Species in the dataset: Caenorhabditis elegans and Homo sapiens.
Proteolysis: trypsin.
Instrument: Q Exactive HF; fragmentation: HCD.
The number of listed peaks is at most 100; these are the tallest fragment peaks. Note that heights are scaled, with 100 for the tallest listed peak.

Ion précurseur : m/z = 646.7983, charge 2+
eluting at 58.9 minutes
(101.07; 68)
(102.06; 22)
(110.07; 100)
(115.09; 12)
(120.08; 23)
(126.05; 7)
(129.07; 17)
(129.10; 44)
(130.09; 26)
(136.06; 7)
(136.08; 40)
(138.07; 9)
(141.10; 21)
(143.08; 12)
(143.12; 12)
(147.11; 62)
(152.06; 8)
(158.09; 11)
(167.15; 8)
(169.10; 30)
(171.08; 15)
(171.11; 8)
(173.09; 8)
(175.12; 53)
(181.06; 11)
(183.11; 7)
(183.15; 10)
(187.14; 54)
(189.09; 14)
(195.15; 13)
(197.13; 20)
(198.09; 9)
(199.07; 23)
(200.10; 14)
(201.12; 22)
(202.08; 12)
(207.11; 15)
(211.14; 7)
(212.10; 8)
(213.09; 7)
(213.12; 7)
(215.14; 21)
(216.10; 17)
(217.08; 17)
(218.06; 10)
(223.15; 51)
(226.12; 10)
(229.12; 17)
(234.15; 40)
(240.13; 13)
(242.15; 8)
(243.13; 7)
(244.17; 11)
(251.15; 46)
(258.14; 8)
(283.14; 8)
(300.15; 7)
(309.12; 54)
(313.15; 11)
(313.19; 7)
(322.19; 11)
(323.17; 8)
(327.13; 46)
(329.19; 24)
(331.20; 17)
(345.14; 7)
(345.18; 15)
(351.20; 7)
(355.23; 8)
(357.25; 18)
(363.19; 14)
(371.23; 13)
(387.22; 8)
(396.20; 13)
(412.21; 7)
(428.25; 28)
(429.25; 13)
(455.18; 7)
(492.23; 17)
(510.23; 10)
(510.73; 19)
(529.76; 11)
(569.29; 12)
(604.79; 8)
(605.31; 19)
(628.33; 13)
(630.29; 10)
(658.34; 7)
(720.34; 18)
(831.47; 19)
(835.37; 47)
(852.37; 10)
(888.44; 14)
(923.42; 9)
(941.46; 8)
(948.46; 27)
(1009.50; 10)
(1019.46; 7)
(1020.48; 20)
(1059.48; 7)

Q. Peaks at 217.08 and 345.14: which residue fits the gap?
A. The spacing comes out at 128.06. That corresponds to glutamine (Q), residue mass 128.06.

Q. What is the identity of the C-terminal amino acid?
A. That is lysine (K).

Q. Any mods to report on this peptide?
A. No, none.

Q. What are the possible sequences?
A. ESQLDDLEESK
Probability: 99%

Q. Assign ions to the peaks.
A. 147.11: y1, 234.15: y2, 363.19: y3, 492.23: y4, 605.31: y5, 720.34: y6, 835.37: y7, 948.46: y8, 217.08: b2, 345.14: b3, 129.10: y1-H2O, 130.09: y1-NH3, 345.18: y3-H2O, 1059.48: y9-NH3, 529.76: y9-H2O^2, 199.07: b2-H2O, 327.13: b3-H2O, 102.06: a1, 189.09: a2, 101.07: immonium Q

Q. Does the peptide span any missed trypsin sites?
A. No missed sites.

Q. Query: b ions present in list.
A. b2 and b3.

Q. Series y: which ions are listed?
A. y1, y2, y3, y4, y5, y6, y7 and y8.